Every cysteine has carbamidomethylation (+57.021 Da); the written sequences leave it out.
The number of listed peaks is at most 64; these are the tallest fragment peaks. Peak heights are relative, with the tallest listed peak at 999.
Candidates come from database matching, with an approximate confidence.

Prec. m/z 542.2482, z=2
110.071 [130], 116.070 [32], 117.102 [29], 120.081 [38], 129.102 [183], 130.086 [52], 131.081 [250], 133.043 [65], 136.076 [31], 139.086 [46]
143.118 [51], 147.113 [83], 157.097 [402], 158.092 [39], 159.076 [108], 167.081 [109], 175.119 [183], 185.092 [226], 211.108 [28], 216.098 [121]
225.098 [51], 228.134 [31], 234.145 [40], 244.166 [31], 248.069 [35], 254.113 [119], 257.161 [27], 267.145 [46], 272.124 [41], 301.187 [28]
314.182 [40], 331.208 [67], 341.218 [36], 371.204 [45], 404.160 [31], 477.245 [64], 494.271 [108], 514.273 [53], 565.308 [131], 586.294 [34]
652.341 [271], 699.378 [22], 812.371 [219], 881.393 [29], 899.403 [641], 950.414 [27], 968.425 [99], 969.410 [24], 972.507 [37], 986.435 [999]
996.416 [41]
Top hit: PSSCSAYGVR, very high, 99%
Chemical formula: C44H70N14O16S
Calculated monoisotopic mass: 1082.4815 Da
Error: +0.3 ppm
Bond coverage: 8 of 9
Source protein: Collagen alpha-1(XIV) chain (COL14A1, Q05707)
Position in protein: 1761-1770
Measured neutral mass: 1082.482 Da
Fragment annotation: 131.081 -> int SA-CO | 133.043 -> Imm-C(cam) | 136.076 -> Imm-Y | 157.097 -> a2 | 158.092 -> y1-NH3 | 159.076 -> int SA | 167.081 -> b2-H2O | 175.119 -> y1 | 185.092 -> b2 | 248.069 -> int SC | 254.113 -> b3-H2O | 257.161 -> y2-NH3 | 272.124 -> b3 | 314.182 -> y3-NH3 | 331.208 -> y3 | 477.245 -> y4-NH3 | 494.271 -> y4 | 565.308 -> y5 | 652.341 -> y6 | 812.371 -> y7 | 881.393 -> y8-H2O | 899.403 -> y8 | 968.425 -> y9-H2O | 969.410 -> y9-NH3 | 986.435 -> y9

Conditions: The analysed material came from Homo sapiens. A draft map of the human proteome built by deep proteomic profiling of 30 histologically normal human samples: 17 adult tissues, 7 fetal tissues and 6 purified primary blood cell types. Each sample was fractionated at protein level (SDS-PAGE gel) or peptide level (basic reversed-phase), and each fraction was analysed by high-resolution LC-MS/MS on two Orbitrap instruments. Sample conditions: clinical group: histologically normal; time: adult; material: rectum; extract: basic reversed-phase peptide fractionation; method: basic reversed-phase fractionation, LTQ Orbitrap Elite; fraction: 03. Fragmentation by HCD.